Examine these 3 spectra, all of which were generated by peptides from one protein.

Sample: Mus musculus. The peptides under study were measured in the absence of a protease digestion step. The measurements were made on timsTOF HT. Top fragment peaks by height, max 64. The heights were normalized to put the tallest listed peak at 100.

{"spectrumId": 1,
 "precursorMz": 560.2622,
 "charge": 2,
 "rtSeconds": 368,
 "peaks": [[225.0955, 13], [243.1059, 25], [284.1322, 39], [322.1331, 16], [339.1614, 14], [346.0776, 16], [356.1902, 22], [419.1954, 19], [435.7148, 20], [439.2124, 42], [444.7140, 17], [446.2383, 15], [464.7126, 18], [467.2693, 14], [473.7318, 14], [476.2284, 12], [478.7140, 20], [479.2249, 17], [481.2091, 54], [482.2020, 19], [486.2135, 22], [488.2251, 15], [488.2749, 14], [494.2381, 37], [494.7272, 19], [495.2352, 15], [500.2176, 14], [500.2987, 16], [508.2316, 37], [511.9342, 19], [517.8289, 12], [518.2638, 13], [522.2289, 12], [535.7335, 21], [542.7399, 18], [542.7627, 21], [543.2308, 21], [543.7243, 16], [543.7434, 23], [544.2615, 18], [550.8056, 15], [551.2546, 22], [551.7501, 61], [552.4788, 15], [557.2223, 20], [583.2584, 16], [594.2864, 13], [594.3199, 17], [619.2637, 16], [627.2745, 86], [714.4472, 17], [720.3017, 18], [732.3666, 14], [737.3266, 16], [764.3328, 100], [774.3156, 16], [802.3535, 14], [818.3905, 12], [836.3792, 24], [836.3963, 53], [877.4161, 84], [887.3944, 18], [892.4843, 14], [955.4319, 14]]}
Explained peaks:
225.0955	b2-H2O
243.1059	b2
284.1322	y2
339.1614	b3-NH3
356.1902	b3
439.2124	y7++
476.2284	b4-NH3
478.7140	b8-NH3++
494.2381	y4-H2O
494.7272	y8-NH3++
551.2546	parent-H2O++
551.7501	parent-NH3++
627.2745	y5
720.3017	b6-NH3
737.3266	b6
764.3328	y6
818.3905	b7-H2O
836.3963	b7
877.4161	y7
955.4319	b8-H2O
Rank 1: NQLHDEVHQ (confident)

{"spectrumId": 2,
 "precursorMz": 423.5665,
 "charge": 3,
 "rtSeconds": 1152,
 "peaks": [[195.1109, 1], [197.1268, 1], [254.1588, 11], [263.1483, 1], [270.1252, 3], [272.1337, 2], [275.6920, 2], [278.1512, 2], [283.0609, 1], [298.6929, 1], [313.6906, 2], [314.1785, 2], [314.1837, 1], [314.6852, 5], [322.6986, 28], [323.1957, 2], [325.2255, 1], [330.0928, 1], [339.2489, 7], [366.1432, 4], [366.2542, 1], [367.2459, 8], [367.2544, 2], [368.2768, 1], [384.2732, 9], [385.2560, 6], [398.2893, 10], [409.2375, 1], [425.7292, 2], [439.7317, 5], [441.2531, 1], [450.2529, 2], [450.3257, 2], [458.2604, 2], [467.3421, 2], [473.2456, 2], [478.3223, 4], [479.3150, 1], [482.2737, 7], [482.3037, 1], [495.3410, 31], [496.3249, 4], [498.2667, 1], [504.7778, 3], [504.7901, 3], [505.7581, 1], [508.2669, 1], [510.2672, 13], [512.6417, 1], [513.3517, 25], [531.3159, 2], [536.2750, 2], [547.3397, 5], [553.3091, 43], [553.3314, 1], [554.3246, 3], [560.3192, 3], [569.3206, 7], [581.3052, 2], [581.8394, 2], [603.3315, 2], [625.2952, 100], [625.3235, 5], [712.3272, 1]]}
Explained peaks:
197.1268	a2
278.1512	y2
314.1837	y5-NH3++
322.6986	y5++
367.2459	int PRI
398.2893	int RIK
439.7317	b7++
458.2604	y7++
482.2737	a4
495.3410	int PRIK
510.2672	b4
547.3397	y4
560.3192	b9++
625.2952	b5
Rank 1: [Gln->pyro-Glu]-QLERDPRIKM (confident)

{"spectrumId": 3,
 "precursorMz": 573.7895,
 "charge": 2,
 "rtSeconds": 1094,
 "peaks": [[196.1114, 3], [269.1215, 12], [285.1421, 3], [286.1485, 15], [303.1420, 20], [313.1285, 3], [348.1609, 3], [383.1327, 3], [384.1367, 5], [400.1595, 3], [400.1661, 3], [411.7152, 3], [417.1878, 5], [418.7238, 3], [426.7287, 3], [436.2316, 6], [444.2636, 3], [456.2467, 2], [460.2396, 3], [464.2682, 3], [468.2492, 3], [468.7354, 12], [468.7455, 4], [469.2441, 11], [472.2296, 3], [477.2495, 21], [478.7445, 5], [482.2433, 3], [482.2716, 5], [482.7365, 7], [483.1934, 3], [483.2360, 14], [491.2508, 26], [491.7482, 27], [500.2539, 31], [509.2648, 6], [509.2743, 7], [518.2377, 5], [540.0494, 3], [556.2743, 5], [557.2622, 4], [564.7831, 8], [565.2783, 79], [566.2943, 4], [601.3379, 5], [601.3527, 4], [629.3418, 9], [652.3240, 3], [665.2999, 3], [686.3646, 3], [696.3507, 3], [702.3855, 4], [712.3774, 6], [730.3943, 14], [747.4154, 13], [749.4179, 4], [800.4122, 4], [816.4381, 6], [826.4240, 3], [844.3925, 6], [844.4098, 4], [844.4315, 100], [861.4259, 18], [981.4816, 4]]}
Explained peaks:
269.1215	b2-NH3
286.1485	b2
303.1420	y2
400.1595	y3-NH3
417.1878	y3
464.2682	b4-H2O
482.2433	b8-H2O++
482.2716	b4
482.7365	b8-NH3++
491.2508	b8++
491.7482	b8++ isotope
500.2539	y8-H2O++
509.2648	y8++
518.2377	y4
564.7831	parent-H2O++
565.2783	parent-NH3++
629.3418	b5
665.2999	y5
696.3507	int PVFTNH
712.3774	b6-H2O
730.3943	b6
816.4381	a7
826.4240	b7-H2O
844.3925	y7-NH3
844.4315	b7
861.4259	y7
981.4816	b8
Rank 1: ERPVFTNHF (confident)

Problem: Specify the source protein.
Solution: Neuroendocrine convertase 2 (Pcsk2, P21661).

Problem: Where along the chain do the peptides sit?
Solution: ERPVFTNHF (25-33), QLERDPRIKM (87-96), NQLHDEVHQ (419-427).

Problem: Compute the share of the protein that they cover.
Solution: Coverage by residue: 28 of 637 (4%).